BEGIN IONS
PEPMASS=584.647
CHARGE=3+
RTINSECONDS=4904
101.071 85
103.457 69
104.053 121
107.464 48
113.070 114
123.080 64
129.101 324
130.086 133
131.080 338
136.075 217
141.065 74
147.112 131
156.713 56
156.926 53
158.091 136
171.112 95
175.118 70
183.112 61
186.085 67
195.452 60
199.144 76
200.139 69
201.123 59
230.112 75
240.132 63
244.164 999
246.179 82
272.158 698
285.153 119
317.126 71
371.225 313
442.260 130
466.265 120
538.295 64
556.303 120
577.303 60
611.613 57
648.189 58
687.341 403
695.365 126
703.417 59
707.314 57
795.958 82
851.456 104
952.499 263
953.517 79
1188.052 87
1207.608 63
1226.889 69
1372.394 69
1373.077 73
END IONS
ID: [Carbamidomethyl]-TLVANMITGVTQGYVK
Confidence: moderate, 75%
Explained peaks:
mz,ion
101.071,Imm-Q
104.053,Imm-M
129.101,y1-H2O
130.086,y1-NH3
131.080,a1
136.075,Imm-Y
147.112,y1
158.091,internal AN-CO
171.112,internal VA
183.112,internal VT-H2O
186.085,internal AN
201.123,internal VT
230.112,internal TQ
244.164,a2
246.179,y2
272.158,b2
285.153,internal VAN
317.126,internal ANM
371.225,b3
442.260,b4
466.265,y4
538.295,b5-H2O
556.303,b5
687.341,b6
695.365,y6
851.456,y8
952.499,y9

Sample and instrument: Organism of origin: Streptomyces coelicolor A3(2). YEME cultures treated with 0.25 µg/ml tetracycline for 2 h; 70S ribosomes purified by sucrose gradient, urea denatured, reduced, alkylated, trypsin digested, C18 cleaned; nanoLC C18 100 min gradient, Q Exactive HCD, label-free quantification in MaxQuant. Sample details: strain: A3(2); material: 70S ribosome fraction; genotype: wblC deletion mutant; treatment: tetracycline; dose: 0.25 µg/ml; time: 2 h. The protein sample was treated with trypsin for digestion. The instrument in this experiment was Q Exactive; ions were fragmented by HCD.